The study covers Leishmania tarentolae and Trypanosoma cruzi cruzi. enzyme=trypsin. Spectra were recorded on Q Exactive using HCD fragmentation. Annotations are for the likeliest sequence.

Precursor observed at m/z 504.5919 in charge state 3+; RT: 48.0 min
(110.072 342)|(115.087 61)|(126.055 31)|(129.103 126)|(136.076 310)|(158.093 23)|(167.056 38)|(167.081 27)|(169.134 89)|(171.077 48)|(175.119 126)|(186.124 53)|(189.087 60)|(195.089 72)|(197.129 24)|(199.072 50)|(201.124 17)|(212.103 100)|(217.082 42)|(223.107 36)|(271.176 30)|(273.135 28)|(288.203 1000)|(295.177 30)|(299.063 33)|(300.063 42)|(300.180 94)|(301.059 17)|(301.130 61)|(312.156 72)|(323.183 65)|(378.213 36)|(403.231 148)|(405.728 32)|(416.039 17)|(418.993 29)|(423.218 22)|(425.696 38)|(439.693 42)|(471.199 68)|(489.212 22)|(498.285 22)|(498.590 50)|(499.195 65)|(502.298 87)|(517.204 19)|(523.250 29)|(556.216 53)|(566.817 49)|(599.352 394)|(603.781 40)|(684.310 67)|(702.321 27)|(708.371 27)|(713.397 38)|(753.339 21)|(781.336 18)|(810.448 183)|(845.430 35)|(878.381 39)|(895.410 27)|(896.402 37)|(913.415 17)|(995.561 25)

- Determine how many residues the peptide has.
  Number of residues: 13.

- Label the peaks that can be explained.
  {"immonium H": 110.072, "immonium Y": 136.076, "y1-NH3": 158.093, "int PV-CO": 169.134, "y1": 175.119, "int GK": 186.124, "a2": 189.087, "int HG": 195.089, "int PV": 197.129, "b2-H2O": 199.072, "int PN": 212.103, "b2": 217.082, "y2-NH3": 271.176, "int YH-CO": 273.135, "y2": 288.203, "y5 2+": 300.180, "int YH": 301.130, "int PVD": 312.156, "int HGK": 323.183, "y10 3+": 378.213, "y3": 403.231, "y7 2+": 405.728, "a4": 489.212, "y9 2+": 498.285, "precursor-H2O 3+": 498.590, "b4-H2O": 499.195, "y4": 502.298, "b4": 517.204, "int PNPVD": 523.250, "b5-H2O": 556.216, "y10 2+": 566.817, "y5": 599.352, "b11-H2O 2+": 603.781, "b6-H2O": 684.310, "b6": 702.321, "y6": 713.397, "y7": 810.448, "b8-H2O": 895.410, "b8": 913.415, "y9": 995.561}

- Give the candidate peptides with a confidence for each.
  1. ESYHGKPNPVDLR 99%